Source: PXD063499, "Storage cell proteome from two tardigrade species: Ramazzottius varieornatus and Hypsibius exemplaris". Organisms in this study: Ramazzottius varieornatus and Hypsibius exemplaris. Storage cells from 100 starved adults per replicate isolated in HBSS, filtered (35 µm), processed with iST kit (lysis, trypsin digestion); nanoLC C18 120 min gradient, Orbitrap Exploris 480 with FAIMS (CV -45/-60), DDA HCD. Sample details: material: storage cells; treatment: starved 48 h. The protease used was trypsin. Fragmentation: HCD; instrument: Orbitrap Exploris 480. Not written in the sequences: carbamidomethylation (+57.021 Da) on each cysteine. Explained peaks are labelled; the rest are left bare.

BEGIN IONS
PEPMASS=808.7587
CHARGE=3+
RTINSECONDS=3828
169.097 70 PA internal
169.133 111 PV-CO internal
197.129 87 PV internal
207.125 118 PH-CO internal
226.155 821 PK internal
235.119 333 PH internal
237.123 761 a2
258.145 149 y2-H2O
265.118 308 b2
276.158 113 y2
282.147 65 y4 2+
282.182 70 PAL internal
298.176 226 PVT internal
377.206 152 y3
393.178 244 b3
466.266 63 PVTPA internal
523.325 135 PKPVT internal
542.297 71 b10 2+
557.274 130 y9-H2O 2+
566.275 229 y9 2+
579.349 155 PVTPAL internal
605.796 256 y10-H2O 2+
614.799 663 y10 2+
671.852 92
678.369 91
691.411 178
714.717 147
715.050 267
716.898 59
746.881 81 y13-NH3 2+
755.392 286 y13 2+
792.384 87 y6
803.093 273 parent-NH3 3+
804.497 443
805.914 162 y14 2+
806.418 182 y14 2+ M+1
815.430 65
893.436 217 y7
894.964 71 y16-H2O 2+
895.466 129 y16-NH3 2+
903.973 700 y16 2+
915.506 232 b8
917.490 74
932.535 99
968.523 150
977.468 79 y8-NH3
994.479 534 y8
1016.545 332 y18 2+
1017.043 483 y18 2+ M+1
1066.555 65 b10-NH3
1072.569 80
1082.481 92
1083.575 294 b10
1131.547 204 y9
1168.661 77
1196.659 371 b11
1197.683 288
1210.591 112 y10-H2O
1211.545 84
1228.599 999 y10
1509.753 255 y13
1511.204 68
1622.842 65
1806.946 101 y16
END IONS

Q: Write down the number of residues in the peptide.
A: It has 21 residues.

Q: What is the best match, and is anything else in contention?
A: TYQPKPVTPALPHTTTQWTEK, near certain, 99%